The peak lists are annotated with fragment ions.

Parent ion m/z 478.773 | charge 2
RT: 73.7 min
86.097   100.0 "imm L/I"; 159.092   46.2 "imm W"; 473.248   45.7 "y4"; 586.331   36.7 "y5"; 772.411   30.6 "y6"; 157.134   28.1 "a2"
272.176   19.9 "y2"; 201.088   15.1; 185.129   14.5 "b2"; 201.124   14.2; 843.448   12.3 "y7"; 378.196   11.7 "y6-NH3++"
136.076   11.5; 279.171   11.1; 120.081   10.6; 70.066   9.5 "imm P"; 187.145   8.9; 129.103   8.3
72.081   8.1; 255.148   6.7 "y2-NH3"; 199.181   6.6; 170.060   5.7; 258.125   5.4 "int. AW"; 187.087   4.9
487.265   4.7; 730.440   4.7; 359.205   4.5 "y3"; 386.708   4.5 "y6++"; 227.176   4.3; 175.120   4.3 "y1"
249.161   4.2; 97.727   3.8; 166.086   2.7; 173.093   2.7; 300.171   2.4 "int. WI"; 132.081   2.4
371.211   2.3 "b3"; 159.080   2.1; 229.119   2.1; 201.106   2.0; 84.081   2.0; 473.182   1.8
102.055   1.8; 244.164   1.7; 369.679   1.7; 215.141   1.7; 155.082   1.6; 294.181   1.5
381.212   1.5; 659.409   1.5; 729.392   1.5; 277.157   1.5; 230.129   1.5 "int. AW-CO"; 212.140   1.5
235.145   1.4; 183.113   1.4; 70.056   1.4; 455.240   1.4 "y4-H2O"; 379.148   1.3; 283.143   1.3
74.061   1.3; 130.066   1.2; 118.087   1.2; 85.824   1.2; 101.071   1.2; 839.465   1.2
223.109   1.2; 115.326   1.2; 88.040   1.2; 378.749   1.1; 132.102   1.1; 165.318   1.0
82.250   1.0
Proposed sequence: LAWINSPR [almost certain]
Mods: none
Molecular formula: C44H69N13O11
Matched intensity: 68%
Backbone bonds with an ion: 7 of 7
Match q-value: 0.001
Protein: thioredoxin-dependent peroxiredoxin (NEMVEDRAFT_v1g188090, A7SC77)
Taxon: Nematostella vectensis
Neutral mass: 955.531 Da
Specificity: one end was not made by the enzyme

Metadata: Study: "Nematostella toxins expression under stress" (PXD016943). Species sampled: Nematostella vectensis. The digestion used trypsin. Run on Q Exactive, fragmented with HCD.